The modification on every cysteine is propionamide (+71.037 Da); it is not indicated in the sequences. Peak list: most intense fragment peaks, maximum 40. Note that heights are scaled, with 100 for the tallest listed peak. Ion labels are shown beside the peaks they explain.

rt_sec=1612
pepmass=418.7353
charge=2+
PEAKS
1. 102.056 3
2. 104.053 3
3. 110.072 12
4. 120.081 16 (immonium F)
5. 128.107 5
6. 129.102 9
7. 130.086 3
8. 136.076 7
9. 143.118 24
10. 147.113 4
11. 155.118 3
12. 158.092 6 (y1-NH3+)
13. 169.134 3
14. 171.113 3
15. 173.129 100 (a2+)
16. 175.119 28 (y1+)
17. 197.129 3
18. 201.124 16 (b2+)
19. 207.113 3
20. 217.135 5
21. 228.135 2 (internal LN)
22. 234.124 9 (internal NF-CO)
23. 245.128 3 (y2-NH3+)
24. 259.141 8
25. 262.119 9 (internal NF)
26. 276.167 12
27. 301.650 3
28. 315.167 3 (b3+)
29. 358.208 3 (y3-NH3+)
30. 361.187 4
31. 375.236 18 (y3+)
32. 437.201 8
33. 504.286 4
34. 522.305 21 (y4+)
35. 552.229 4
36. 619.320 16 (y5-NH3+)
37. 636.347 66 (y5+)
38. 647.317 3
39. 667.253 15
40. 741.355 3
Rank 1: SLNFISR [95%]
Modifications: none; Molecular formula: C37H61N11O11; Calculated monoisotopic mass: 835.4552 Da; Precursor mass error: +1.0 ppm; Explained intensity: 68%; Bonds covered: 4 of 6; Protein match: Poly(A) RNA polymerase mitochondrial-like central palm domain-containing protein (PIB30_019071, A0ABU6T7Y8); Protein positions: 336-342; Residues the ladder does not order: S1-L2, I5-S6

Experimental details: Digestion of the proteins employed trypsin. Instrument | Q Exactive.